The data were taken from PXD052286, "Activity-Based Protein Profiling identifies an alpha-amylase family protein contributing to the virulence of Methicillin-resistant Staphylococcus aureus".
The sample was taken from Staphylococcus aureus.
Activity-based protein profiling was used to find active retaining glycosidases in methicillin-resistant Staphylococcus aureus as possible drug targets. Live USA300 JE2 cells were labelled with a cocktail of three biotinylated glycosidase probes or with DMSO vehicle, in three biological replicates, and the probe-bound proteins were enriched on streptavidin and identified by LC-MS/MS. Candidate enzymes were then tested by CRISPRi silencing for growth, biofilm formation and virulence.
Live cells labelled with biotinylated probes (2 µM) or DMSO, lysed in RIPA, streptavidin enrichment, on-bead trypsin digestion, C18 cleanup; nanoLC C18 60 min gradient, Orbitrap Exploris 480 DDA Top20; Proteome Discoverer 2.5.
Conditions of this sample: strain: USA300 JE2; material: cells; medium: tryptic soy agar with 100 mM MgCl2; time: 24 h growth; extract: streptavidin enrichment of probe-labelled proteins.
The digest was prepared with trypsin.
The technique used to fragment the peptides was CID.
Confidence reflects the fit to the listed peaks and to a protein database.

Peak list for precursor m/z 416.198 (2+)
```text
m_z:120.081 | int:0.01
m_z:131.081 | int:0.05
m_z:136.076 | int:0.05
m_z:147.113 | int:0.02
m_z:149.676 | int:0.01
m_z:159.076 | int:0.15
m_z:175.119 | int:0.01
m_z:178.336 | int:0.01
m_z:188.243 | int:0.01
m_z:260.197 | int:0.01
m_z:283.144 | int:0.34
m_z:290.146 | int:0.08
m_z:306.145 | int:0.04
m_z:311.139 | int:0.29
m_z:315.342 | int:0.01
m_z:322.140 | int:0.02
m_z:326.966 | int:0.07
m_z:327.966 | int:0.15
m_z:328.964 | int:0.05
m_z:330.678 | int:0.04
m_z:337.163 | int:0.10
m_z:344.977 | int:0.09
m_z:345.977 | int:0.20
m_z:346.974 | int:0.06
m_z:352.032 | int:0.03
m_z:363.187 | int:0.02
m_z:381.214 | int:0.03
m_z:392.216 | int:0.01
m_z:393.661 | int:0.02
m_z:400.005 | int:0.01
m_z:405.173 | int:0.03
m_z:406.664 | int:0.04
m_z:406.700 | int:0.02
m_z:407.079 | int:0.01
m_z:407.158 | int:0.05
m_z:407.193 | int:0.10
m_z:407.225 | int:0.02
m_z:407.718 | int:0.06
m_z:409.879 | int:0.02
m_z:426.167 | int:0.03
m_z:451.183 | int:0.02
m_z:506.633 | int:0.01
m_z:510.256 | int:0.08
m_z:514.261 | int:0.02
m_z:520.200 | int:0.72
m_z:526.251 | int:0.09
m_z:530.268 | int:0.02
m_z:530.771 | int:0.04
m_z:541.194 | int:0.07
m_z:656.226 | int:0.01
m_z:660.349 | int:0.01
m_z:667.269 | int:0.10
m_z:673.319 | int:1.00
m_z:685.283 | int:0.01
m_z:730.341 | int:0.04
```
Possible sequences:
1. SAYESFK [70%]
Assigned peaks:
147.113  y1
381.214  y3
510.256  y4
673.319  y5
337.163  y5^2
159.076  b2
322.140  b3
451.183  b4
685.283  b6
520.200  b5-H2O
667.269  b6-H2O
131.081  a2
407.193  prec-H2O^2
120.081  immonium F
136.076  immonium Y